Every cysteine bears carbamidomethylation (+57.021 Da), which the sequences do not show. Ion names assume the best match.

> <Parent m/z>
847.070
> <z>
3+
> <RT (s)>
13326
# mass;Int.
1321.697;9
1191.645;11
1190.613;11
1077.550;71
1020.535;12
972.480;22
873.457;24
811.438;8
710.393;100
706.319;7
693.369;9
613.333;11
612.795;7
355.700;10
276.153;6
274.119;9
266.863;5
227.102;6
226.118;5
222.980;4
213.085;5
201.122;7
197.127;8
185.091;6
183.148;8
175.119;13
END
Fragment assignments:
mz,ion
175.119,y1
185.091,b2
201.122,int(SI)
274.119,int(LC)
355.700,y6 2+
613.333,y5
693.369,y6-NH3
706.319,b6
710.393,y6
873.457,y7
1020.535,y8
1077.550,y9
1190.613,y10
1321.697,y11
Best hit: SPLCTFYFSNMLGFYPSITHR isolated at M+1 [high, 90%]
Modifications: only the fixed ones
Molecular formula: C118H168N28O31S2
Calculated monoisotopic mass: 2537.1872 Da
Bond coverage: 10 of 20
Organism: Homo sapiens
Precursor neutral mass: 2538.188 Da (M+1 peak)

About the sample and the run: Taxonomy: Homo sapiens. Sample conditions: material: colon mucosa biopsy (sigmoid); clinical group: healthy control; method: nanoLC C18, Q Exactive Plus, positive DDA, label-free. Enzymatic digestion was performed using trypsin. Acquired with HCD fragmentation.